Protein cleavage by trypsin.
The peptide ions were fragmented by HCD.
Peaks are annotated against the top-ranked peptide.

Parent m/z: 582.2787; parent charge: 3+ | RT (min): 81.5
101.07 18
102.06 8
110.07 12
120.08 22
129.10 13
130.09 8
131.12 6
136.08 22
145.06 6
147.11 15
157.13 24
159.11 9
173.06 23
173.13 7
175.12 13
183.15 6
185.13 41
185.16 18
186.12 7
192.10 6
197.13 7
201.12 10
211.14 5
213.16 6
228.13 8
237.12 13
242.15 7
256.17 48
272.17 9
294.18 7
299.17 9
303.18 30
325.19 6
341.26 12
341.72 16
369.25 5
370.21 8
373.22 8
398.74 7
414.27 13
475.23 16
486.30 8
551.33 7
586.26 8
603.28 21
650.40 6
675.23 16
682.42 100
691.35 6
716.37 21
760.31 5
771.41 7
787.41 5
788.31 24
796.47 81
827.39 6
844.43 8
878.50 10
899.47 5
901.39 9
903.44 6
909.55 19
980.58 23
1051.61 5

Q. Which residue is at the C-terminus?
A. Residue: arginine (R).

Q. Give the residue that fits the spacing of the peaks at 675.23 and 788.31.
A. The spacing comes out at 113.08. That corresponds to leucine or isoleucine (L/I), residue mass 113.08.

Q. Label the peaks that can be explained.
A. 101.07 immonium Q | 102.06 immonium E | 175.12 y1 | 303.18 y2 | 475.23 y4 | 586.26 y5-NH3 | 603.28 y5 | 675.23 b6 | 716.37 y6 | 760.31 a7 | 788.31 b7 | 827.39 y7-NH3 | 844.43 y7 | 901.39 b8

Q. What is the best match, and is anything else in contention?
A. DPEM[+15.9949]GEIIQLQGDQR
Estimated probability: 99%

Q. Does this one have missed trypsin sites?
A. There are none.

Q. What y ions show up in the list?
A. y1, y2, y4, y5, y6 and y7.